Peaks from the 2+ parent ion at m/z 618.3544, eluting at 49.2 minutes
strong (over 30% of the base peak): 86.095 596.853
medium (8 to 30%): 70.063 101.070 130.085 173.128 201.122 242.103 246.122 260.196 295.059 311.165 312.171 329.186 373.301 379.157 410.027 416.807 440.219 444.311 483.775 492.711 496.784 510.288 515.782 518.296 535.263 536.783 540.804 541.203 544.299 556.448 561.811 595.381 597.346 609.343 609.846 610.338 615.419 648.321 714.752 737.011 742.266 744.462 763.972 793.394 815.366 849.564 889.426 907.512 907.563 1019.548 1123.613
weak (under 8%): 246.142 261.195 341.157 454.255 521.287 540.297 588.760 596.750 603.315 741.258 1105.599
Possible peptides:
#1 ISQYEK[+43.0058]AILK (0.90)
Chemical formula: C56H94N14O17
Intensity explained: 40%
Backbone bonds with an ion: 7 of 9
Order not fixed by the main ion series: A7-I8, L9-K10
Ions assigned: 86.095 = imm(L/I), 101.070 = imm(Q), 130.085 = y1-NH3, 173.128 = a2, 201.122 = b2, 260.196 = y2, 311.165 = b3-H2O, 329.186 = b3, 444.311 = y4, 518.296 = y8 2+, 536.783 = b9-NH3 2+, 561.811 = y9 2+, 609.343 = prec-H2O 2+, 609.846 = prec-NH3 2+, 615.419 = y5, 744.462 = y6, 907.512 = y7, 1105.599 = y9-NH3

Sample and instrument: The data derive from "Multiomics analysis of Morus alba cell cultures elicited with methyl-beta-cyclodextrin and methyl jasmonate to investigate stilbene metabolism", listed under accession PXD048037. Sample source (organism): Morus alba. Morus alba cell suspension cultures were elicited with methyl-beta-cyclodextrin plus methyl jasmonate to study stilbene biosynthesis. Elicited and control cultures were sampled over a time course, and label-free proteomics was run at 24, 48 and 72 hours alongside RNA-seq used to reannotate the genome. Experimental condition: material: suspension culture cells; extract: total protein, phenol extraction, tryptic digest. Digestion of the proteins employed trypsin. Data were collected with CID fragmentation on 6550 iFunnel Q-TOF LC/MS.